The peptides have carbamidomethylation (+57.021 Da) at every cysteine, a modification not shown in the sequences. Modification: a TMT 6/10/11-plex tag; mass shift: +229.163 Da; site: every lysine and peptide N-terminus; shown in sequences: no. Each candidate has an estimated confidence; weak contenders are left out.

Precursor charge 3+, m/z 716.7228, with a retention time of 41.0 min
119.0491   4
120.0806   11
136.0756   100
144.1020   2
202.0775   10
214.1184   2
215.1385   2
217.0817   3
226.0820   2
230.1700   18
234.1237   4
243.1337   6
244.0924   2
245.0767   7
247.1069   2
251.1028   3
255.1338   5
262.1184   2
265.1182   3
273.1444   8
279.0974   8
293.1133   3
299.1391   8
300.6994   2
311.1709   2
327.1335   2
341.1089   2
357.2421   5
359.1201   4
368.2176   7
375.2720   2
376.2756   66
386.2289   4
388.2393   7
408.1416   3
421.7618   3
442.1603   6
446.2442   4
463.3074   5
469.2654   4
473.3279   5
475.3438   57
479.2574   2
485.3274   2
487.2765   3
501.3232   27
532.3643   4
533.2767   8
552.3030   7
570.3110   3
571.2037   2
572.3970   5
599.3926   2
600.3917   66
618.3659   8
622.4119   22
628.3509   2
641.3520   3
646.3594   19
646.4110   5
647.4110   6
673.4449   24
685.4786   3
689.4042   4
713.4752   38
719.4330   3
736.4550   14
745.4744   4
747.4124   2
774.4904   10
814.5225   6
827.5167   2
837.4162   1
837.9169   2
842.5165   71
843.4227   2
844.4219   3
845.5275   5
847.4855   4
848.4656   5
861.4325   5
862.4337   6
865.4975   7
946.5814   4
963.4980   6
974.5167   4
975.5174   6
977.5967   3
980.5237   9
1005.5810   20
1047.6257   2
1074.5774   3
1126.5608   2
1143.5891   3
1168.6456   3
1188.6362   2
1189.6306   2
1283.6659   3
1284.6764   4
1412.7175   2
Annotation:
imm F 120.08
imm Y 136.08
internal TI 215.14
internal DE-CO 217.08
internal EN-H2O 226.08
whole tag 230.17
internal NF-CO 234.12
internal IE 243.13
internal EN 244.09
internal DE 245.08
internal YD-CO 251.10
internal NF 262.12
internal EY-CO 265.12
internal YD 279.10
internal EY 293.11
internal YY-CO 299.14
internal YY 327.13
internal DEN-H2O 341.11
internal DEN 359.12
y1 376.28
b2 388.24
internal YDE 408.14
internal YYD 442.16
a3 473.33
y2 475.34
b3 501.32
internal EYYD 571.20
a4 572.40
b4 600.39
y3 622.41
a5 685.48
b5 713.48
y4-NH3 719.43
y4 736.46
a6 814.52
b6 842.52
y5-H2O 847.49
y5-NH3 848.47
y5 865.50
y6-NH3 963.50
y6 980.52
b7 1005.58
parent++ 1074.58
y7-NH3 1126.56
y7 1143.59
b8 1168.65
b9 1283.67
b9 13C 1284.68
b10 1412.72
Proposed sequence: GTIVIEYYDENFVK
Match probability: 0.99
Modified residues: only the fixed ones | Molecular formula: C95[13C]8H156N18[15N]2O29 | Calculated monoisotopic mass: 2147.1556 Da | Error: -4.2 ppm | Share of listed intensity explained: 74% | Bond coverage: 12 of 13 | Neutral mass: 2147.147 Da

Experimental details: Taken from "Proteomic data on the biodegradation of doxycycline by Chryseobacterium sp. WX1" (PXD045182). This one is from Chryseobacterium sp. P567. The sample: strain: WX1; material: cells; time: 24 h; medium: doxycycline degradation medium. The digestion used trypsin. Spectra were acquired by HCD fragmentation; the instrument was Orbitrap Exploris 480.